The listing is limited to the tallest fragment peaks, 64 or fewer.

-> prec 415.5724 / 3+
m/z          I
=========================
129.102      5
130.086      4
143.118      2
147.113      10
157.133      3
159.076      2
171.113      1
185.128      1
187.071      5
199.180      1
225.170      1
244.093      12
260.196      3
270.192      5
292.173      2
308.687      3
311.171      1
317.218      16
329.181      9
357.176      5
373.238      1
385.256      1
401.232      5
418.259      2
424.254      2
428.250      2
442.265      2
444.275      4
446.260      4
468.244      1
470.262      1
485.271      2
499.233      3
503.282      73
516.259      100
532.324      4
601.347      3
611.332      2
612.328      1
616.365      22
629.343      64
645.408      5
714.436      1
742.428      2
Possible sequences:
* RLMDLLGEGLK, 0.99
PTMs: none
Formula: C54H97N15O16S
Intensity explained: 89%
Protein's organism: Homo sapiens
Order not fixed by the main ion series: R1-L2
Annotated peaks: {"129.10": "y1-H2O", "130.09": "y1-NH3", "143.12": "int LG-CO", "147.11": "y1", "159.08": "int GE-CO", "171.11": "int LG", "187.07": "int GE", "244.09": "int GEG", "260.20": "y2", "270.19": "b2", "308.69": "y6^2+", "317.22": "y3", "357.18": "int LGEG", "373.24": "a3", "401.23": "b3", "428.25": "y4-H2O", "446.26": "y4", "485.27": "y5-H2O", "499.23": "b4-NH3", "503.28": "y5", "516.26": "b4", "601.35": "a5", "611.33": "b5-H2O", "616.37": "y6", "629.34": "b5", "714.44": "a6", "742.43": "b6"}

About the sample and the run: Sampled organism(s): Homo sapiens. Dissociation method: HCD.